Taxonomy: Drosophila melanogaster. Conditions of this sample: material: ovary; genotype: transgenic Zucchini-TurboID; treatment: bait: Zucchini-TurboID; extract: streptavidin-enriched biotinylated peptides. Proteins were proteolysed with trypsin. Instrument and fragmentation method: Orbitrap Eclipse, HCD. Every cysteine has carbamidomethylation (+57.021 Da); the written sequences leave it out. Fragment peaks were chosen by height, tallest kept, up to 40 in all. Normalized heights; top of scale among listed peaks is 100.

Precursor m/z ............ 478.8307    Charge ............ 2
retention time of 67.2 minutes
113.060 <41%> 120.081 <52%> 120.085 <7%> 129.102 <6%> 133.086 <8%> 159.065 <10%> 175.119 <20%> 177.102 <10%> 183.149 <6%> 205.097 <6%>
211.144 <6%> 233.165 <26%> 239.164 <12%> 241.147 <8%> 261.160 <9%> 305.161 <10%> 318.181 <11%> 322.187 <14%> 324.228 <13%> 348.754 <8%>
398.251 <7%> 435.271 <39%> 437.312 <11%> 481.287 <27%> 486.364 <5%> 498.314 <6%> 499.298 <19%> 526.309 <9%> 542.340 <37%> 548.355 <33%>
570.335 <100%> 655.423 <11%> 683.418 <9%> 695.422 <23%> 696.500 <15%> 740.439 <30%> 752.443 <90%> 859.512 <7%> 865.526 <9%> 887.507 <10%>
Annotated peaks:
486.364	y4
696.500	y6 +PI
348.754	y6++
261.160	b2 +LF
129.102	y1-H2O
233.165	a2
120.081	immonium F
Matches:
1. LFPIIILK (fairly confident)
Formula: C50H85N9O9
Theoretical neutral mass: 955.6470 Da
Mass error: -0.2 ppm
Cleavages seen: 2 of 7
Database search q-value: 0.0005
Precursor neutral mass: 955.647 Da
Order taken from the database: L1-F2, P3-I4, I5-K8
Apparently also in the isolation window: RAAVTAIGFILFR (3+), giving y1 175.119, y2 322.187, b4 398.251, y3 435.271, b5 499.298, y4 548.355, b6 570.335, b7 683.418, y5 695.422, b8 740.439, y6 752.443, y7 865.526, b9 887.507